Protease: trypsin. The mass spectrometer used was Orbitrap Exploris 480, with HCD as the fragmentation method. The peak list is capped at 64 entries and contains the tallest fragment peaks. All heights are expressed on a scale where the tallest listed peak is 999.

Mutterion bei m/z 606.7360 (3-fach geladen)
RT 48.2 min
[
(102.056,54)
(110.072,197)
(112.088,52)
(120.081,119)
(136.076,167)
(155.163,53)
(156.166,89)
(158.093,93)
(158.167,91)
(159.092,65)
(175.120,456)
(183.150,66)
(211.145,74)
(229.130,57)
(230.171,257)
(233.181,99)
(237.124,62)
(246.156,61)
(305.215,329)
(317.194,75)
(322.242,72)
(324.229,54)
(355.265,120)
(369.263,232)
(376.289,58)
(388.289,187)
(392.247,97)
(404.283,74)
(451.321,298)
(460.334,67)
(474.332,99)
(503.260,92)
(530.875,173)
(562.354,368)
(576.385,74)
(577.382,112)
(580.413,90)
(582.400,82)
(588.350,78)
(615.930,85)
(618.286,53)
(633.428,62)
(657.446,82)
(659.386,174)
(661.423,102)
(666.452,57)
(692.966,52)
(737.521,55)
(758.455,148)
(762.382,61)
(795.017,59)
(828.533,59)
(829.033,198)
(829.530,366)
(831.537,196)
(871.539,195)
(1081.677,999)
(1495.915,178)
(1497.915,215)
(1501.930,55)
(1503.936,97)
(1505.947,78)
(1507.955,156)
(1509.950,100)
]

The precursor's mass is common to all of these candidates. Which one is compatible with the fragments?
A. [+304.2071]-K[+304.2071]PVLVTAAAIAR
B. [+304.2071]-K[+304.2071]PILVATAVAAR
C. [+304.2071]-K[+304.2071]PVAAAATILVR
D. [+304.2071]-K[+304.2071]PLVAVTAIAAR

B fits best.

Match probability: 99%
Peak labels: 1081.677: y11; 175.120: y1; 305.215: tag ion; 369.263: b1(2+); 871.539: y9; 659.386: y7; 530.875: b4(2+); 758.455: y8; 474.332: b3(2+); 158.093: y1-NH3; 580.413: b5(2+); 615.930: b6(2+); 657.446: b7-H2O(2+); 588.350: y6; 317.194: y3; 246.156: y2; 666.452: b7(2+); 229.130: y2-NH3; 737.521: b1; 324.229: internal PIL; 112.088: imm(R-NH3); 692.966: b8-H2O(2+)